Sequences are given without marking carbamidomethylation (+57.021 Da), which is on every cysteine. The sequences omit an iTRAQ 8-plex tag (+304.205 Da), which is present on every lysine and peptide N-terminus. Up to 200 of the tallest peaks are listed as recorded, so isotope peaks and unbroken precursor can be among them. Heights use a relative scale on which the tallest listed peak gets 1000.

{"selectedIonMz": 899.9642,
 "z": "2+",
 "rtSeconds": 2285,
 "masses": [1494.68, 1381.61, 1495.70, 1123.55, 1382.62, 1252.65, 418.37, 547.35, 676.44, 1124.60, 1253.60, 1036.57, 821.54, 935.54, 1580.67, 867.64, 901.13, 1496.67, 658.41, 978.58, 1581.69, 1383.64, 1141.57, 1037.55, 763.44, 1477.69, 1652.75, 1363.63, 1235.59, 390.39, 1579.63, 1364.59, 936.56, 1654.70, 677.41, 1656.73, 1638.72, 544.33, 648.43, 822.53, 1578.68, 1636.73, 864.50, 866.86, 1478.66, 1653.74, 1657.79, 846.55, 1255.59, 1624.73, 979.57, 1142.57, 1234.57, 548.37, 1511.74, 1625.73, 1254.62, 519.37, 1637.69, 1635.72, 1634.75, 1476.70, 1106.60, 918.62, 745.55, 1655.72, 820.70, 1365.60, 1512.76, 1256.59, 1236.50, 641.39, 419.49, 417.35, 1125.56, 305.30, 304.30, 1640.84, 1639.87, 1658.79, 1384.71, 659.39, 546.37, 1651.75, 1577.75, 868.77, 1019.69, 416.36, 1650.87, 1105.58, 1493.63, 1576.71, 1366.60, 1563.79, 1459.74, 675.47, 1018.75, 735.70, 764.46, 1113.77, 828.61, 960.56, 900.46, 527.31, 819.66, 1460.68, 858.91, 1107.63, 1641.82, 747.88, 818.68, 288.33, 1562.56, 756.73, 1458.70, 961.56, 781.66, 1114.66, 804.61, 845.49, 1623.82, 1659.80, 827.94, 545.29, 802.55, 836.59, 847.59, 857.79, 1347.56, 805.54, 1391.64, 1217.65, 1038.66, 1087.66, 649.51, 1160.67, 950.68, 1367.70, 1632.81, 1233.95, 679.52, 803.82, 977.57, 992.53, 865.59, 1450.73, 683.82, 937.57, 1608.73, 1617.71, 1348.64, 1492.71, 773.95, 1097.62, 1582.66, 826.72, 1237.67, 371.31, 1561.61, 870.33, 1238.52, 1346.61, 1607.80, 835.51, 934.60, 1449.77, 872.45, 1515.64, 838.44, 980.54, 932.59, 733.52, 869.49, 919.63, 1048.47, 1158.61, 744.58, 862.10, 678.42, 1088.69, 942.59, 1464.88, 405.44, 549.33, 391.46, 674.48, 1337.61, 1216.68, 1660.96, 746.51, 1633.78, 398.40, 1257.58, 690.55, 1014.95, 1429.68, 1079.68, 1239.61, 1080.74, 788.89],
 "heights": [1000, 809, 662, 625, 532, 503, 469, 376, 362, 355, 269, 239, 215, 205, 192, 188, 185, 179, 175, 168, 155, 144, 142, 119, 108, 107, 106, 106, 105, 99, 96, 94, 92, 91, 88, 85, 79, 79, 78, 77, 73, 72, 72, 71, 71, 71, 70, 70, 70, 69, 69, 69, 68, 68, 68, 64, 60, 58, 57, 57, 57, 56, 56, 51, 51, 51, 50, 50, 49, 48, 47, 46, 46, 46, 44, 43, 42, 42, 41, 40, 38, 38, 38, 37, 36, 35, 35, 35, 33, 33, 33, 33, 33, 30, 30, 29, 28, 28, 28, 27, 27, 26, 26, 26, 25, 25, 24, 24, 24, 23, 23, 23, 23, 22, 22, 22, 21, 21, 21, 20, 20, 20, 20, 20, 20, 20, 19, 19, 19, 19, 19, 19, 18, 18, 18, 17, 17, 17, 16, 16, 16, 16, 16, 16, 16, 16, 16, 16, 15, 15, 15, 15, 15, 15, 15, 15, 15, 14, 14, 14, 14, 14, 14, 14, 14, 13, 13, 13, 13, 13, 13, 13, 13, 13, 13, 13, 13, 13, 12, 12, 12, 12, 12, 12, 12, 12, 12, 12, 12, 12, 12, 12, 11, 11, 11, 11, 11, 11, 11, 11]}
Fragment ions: 288.33 y2 +LR | 416.36 y3 +Q | 544.33 y4 +Q | 821.54 y6 +YN | 935.54 y7 +N | 1036.57 y8 +T | 1123.55 y9 +S | 1252.65 y10 +E | 1381.61 y11 +E | 418.37 b1 +L | 547.35 b2 +E | 676.44 b3 +E | 763.44 b4 +S | 864.50 b5 +T | 978.58 b6 +N | 1141.57 b7 +Y | 1255.59 b8 +N | 1511.74 b10 +QQ | 527.31 y4-NH3 | 641.39 y5-NH3 | 1105.58 y9-H2O | 1106.60 y9-NH3 | 1234.57 y10-H2O | 1235.59 y10-NH3 | 1363.63 y11-H2O | 846.55 b5-H2O | 960.56 b6-H2O | 1494.68 b10-NH3 | 390.39 a1 | 519.37 a2 | 648.43 a3 | 658.41 y5 or b3-H2O | 419.49 b1 13C | 545.29 y4 13C | 548.37 b2 13C | 677.41 b3 13C | 764.46 b4 13C | 822.53 y6 13C | 847.59 b5-H2O 13C | 865.59 b5 13C | 936.56 y7 13C | 979.57 b6 13C | 1037.55 y8 13C | 1107.63 y9-NH3 13C | 1124.60 y9 13C | 1142.57 b7 13C | 1236.50 y10-NH3 13C | 1253.60 y10 13C | 1256.59 b8 13C | 1364.59 y11-H2O 13C | 1382.62 y11 13C | 1495.70 b10-NH3 13C | 1512.76 b10 13C
Rank 1: LEESTNYNQQLR
Estimated confidence: 99%
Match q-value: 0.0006
Protein: Coiled coil domain containing 88A (Ccdc88a, A0ABK0LW68)

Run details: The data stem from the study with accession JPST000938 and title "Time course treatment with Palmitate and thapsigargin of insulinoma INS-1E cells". The origin of the sample is Rattus rattus. Recorded for this sample: material: INS-1E insulinoma cells; strain: INS-1E. Peptides were produced with trypsin as the protease. The mass spectrometer used was LTQ Orbitrap Velos, with CID as the fragmentation method. Expect fragment mass errors of up to 0.5 m/z.